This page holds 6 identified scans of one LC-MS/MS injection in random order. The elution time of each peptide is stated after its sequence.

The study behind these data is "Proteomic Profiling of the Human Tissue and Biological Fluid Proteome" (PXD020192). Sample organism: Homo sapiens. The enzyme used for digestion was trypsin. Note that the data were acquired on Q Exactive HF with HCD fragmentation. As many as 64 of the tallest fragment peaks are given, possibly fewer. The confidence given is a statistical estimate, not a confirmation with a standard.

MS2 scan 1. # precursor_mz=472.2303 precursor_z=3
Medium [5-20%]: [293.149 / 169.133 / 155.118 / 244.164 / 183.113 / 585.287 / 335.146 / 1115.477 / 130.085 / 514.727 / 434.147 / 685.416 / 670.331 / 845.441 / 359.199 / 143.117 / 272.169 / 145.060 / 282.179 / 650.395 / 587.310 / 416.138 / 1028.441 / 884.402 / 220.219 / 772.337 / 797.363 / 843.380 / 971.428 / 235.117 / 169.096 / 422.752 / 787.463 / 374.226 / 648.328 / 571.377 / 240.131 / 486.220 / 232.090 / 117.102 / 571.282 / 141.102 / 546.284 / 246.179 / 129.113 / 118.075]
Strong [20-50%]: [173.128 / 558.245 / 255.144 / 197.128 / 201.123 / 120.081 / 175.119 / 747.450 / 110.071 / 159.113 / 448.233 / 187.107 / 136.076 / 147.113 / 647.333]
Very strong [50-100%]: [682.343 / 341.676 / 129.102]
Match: VSLSGSSDPHLC[Carbamidomethyl]R (confidence 99%)
Labelled peaks: 175.119 y1; 335.146 y2; 448.233 y3; 585.287 y4; 293.149 y4++; 682.343 y5; 341.676 y5++; 797.363 y6; 884.402 y7; 971.428 y8; 486.220 y8++; 1028.441 y9; 514.727 y9++; 1115.477 y10; 558.245 y10++; 187.107 b2; 169.096 b2-H2O; 282.179 b3-H2O; 159.113 a2; 145.060 SG internal; 173.128 SL-CO internal; 183.113 SL-H2O internal; 201.123 SL internal; 232.090 SGS internal; 235.117 PH internal; 110.071 imm(H); 129.113 imm(R)
RT: 30.4 min

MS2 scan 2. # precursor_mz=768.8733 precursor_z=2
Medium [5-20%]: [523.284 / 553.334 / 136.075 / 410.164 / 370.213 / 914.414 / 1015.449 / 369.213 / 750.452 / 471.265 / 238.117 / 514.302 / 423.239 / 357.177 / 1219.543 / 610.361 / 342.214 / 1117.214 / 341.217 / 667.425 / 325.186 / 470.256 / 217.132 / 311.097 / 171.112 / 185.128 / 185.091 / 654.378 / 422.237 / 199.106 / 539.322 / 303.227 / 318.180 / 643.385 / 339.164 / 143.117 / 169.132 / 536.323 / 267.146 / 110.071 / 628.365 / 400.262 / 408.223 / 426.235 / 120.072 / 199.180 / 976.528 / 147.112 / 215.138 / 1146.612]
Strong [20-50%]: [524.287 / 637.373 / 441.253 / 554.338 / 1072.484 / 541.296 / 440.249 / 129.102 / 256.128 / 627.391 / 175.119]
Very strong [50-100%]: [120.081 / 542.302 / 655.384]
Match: LGFFGTGEC[Carbamidomethyl]FVFR (confidence 99%)
Labelled peaks: 175.119 y1; 914.414 y7; 1072.484 y9; 1219.543 y10; 171.112 b2; 318.180 b3; 143.117 a2; 120.081 imm(F)
RT: 91.0 min

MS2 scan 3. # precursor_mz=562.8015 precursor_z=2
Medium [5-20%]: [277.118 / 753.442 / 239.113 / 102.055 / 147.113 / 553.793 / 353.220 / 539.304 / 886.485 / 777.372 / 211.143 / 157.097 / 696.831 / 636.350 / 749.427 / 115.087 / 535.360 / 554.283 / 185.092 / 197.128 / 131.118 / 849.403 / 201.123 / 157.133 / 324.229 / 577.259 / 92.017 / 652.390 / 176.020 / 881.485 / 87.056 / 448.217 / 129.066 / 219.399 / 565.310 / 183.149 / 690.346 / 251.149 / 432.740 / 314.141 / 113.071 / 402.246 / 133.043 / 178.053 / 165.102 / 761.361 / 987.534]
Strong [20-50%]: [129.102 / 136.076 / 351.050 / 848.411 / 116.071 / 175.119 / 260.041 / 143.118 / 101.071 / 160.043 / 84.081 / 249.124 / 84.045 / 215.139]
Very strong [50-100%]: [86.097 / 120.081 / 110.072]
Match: HTHLAVSFGR (confidence 99%)
Labelled peaks: 175.119 y1; 565.310 y5; 636.350 y6; 749.427 y7; 886.485 y8; 987.534 y9; 239.113 b2; 553.793 precursor-H2O++; 554.283 precursor-NH3++; 86.097 imm(L/I); 110.072 imm(H); 120.081 imm(F)
RT: 31.1 min

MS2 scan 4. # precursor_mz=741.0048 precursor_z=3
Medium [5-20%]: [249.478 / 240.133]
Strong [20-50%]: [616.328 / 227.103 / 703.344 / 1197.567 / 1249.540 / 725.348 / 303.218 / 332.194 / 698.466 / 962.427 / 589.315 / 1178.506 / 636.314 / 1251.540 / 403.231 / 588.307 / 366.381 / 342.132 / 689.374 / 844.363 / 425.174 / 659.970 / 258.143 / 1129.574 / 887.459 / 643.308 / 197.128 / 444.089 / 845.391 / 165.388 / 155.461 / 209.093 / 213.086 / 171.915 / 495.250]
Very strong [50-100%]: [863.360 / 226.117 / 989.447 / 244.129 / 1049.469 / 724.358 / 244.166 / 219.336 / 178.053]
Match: KDPEDTASKAESVC[Carbamidomethyl]DGQAGQK (confidence 99%)
Labelled peaks: 332.194 y3; 403.231 y4; 588.307 y6; 703.344 y7; 863.360 y8; 962.427 y9; 1049.469 y10; 1178.506 y11; 1249.540 y12; 989.447 y19++; 244.129 b2; 844.363 b8; 258.143 y2-NH3; 226.117 b2-H2O; 227.103 b2-NH3; 213.086 DP internal
RT: 21.7 min

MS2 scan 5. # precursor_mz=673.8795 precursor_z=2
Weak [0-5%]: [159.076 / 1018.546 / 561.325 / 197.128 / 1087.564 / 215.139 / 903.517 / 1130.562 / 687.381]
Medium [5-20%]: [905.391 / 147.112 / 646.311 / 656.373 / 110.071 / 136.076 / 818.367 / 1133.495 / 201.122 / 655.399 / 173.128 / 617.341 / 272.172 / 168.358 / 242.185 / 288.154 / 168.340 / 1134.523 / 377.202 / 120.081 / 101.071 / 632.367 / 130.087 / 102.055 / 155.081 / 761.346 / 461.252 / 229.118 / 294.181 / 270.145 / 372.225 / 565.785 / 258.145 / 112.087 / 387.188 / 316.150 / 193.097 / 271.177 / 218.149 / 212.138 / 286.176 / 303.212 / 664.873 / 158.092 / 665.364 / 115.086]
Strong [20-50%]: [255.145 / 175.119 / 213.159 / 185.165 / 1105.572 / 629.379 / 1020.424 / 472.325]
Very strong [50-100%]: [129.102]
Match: LKSDGTIAAITEK (confidence 99%)
Labelled peaks: 147.112 y1; 377.202 y3; 561.325 y5; 632.367 y6; 903.517 y9; 1018.546 y10; 1105.572 y11; 617.341 y12++; 242.185 b2; 129.102 y1-H2O; 130.087 y1-NH3; 258.145 y2-H2O; 1087.564 y11-H2O; 664.873 precursor-H2O++; 665.364 precursor-NH3++; 102.055 imm(E)
RT: 35.5 min

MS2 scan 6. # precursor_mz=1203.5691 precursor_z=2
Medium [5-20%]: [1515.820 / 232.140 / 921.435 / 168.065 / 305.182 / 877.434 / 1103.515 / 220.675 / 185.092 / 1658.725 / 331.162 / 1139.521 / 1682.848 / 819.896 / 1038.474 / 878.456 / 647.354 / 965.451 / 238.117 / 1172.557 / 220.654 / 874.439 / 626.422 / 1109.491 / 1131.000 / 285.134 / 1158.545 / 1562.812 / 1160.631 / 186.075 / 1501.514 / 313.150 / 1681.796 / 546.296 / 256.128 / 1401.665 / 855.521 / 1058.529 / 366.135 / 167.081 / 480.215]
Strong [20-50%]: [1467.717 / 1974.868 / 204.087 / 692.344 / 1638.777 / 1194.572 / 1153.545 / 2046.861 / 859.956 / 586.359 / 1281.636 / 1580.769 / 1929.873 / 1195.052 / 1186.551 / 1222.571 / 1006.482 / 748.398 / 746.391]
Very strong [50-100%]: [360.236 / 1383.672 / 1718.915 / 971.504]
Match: TTQFSC[Carbamidomethyl]TLGEKFEETTADGRK (confidence 99%)
Labelled peaks: 360.236 y3; 546.296 y5; 647.354 y6; 748.398 y7; 877.434 y8; 1006.482 y9; 1153.545 y10; 1281.636 y11; 1467.717 y13; 1580.769 y14; 921.435 y16++; 1038.474 y18++; 331.162 b3; 1658.725 b14; 2046.861 b18; 1562.812 y14-H2O; 185.092 b2-H2O; 313.150 b3-H2O; 1194.572 precursor-H2O++; 1195.052 precursor-NH3++
RT: 51.7 min